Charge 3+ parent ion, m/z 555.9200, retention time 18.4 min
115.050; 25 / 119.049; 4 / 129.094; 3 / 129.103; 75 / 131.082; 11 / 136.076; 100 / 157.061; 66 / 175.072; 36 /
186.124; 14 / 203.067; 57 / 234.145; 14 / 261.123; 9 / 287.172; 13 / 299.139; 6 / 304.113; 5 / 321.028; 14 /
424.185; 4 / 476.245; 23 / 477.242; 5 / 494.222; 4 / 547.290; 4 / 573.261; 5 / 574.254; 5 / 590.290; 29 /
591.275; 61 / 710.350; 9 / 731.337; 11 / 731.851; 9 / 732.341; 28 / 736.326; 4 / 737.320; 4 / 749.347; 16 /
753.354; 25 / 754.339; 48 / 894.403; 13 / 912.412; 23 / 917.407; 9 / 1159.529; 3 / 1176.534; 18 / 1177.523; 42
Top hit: SDTGKPYYYN[Deamidated]NQSK
Conf.: 80%
Competing matches: SDTGKPYYYNNQ[Deamidated]SK 10%; SDTGKPYYYNN[Deamidated]QSK 5%
The peaks do not settle the modification site.
Protein: Pre-mRNA-processing factor 40 homolog B (PRPF40B, Q6NWY9)
Residues: 144-157
Neutral mass: 1664.738 Da
Ions assigned (top candidate):
115.050; 25 [unknown] / 119.049; 4 [unknown] / 129.094; 3 [unknown] / 129.103; 75 [y(1)-H2O] / 131.082; 11 [unknown] / 136.076; 100 [immonium Y] / 157.061; 66 [unknown] / 175.072; 36 [a(2)] /
186.124; 14 [internal GK] / 203.067; 57 [b(2)] / 234.145; 14 [y(2)] / 261.123; 9 [internal PY] / 287.172; 13 [internal TGK] / 299.139; 6 [unknown] / 304.113; 5 [b(3)] / 321.028; 14 [unknown] /
424.185; 4 [internal PYY] / 476.245; 23 [y(4)] / 477.242; 5 [unknown] / 494.222; 4 [unknown] / 547.290; 4 [unknown] / 573.261; 5 [y(5)-H2O] / 574.254; 5 [y(5)-NH3] / 590.290; 29 [unknown] /
591.275; 61 [y(5)] / 710.350; 9 [unknown] / 731.337; 11 [b(7)-H2O] / 731.851; 9 [unknown] / 732.341; 28 [y(12)++] / 736.326; 4 [y(6)-H2O] / 737.320; 4 [y(6)-NH3] / 749.347; 16 [b(7)] /
753.354; 25 [unknown] / 754.339; 48 [y(6)] / 894.403; 13 [b(8)-H2O] / 912.412; 23 [b(8)] / 917.407; 9 [y(7)] / 1159.529; 3 [unknown] / 1176.534; 18 [unknown] / 1177.523; 42 [y(9)]

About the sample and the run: The sample is from Homo sapiens. Proteins were proteolysed with trypsin. Fragmentation: HCD.